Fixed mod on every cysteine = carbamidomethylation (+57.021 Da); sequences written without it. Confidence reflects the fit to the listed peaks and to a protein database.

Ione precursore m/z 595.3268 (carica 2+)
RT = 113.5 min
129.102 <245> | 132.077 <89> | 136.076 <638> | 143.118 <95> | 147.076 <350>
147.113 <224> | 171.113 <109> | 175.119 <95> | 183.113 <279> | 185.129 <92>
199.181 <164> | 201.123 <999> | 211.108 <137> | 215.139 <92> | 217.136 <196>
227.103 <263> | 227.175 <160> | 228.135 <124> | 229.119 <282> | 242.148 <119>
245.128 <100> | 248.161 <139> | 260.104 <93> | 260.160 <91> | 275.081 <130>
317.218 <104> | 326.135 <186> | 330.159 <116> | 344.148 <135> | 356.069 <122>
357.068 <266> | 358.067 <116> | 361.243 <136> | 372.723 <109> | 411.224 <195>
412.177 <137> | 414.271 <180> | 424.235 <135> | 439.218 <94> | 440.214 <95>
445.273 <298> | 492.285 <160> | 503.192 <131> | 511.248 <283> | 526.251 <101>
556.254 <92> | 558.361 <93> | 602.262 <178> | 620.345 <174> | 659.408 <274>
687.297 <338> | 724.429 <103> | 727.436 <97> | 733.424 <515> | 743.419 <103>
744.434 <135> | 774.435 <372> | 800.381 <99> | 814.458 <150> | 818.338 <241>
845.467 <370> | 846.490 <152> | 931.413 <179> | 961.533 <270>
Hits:
- EVDILQMLTK [99%]
Calculated mass: 1188.6424 Da
Intensity explained: 30%
Backbone bonds with an ion: 8 of 9
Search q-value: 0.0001
Observed mass: 1188.639 Da
Stretches of unproven order: E1-V2
Annotated peaks: 129.10 = y1-H2O, 147.11 = y1, 201.12 = a2, 211.11 = b2-H2O, 229.12 = b2, 248.16 = y2, 326.14 = b3-H2O, 344.15 = b3, 361.24 = y3, 439.22 = b4-H2O, 492.29 = y4, 620.35 = y5, 733.42 = y6, 961.53 = y8
Probably mixed in: DLNCVPEIADTLGAVAK (3+), giving 317.22 = y3, 503.19 = b4, 558.36 = y6, 602.26 = b5, 659.41 = y7, 774.44 = y8

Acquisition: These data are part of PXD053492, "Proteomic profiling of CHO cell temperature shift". Origin (species): Cricetulus griseus. The sample: strain: CHO-K1 (monoclonal antibody producing); material: cells; medium: SFM-II; treatment: 37 °C (no shift). Protease used: trypsin. How were the spectra acquired? On Orbitrap Eclipse, using HCD.